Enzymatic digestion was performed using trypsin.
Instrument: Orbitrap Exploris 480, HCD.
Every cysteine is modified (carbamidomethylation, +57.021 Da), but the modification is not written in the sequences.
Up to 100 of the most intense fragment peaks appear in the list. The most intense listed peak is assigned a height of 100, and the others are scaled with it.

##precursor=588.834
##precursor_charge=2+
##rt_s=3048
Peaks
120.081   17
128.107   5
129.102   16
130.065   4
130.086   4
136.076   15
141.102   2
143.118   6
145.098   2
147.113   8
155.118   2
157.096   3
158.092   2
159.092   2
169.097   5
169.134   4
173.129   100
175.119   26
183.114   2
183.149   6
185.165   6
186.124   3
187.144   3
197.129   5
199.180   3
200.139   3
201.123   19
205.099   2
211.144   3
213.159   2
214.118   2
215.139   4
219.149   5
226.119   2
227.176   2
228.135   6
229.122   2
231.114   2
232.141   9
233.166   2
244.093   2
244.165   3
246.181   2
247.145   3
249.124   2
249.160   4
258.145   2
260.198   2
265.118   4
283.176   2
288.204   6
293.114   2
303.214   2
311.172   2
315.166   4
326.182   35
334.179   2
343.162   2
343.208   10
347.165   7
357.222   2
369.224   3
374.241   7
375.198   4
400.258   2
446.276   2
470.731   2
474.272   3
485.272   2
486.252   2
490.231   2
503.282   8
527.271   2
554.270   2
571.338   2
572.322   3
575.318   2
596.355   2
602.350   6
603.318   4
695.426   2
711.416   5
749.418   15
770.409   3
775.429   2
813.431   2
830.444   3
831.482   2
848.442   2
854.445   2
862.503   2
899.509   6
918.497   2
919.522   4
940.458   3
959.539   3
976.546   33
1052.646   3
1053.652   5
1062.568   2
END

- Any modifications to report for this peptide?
  No, nothing to report.

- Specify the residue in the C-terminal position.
  Lysine, written K.

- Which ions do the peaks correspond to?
  y1 +K (147.113) | y2 +L (260.198) | y3 +N (374.241) | y4 +E (503.282) | y5 +V (602.350) | y6 +F (749.418) | y7 +I (862.503) | y8 +G (919.522) | y9 +G (976.546) | b2 +TV (201.123) | b3 +G (258.145) | b4 +G (315.166) | b6 +IF (575.318) | y1-H2O (129.102) | y1-NH3 (130.086) | y4-H2O (485.272) | y4-NH3 (486.252) | b2-H2O (183.114) | a2 (173.129) | int(VG) (157.096) | int(NL-CO) (200.139) | int(VGG) (214.118) | int(FV-CO) (219.149) | int(NL) (228.135) | int(EN) (244.093) | int(FV) (247.145) | int(VEN) (343.162) | int(FVEN) (490.231) | imm. F (120.081)

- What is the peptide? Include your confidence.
  TVGGIFVENLK
Confidence: 99%

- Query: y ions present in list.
  y1, y2, y3, y4, y5, y6, y7, y8 and y9.

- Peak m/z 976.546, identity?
  The ion at m/z 976.546 is y9, corresponding to the last 9 residues (GGIFVENLK), charge 1+.

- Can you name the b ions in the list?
  b2, b3, b4 and b6.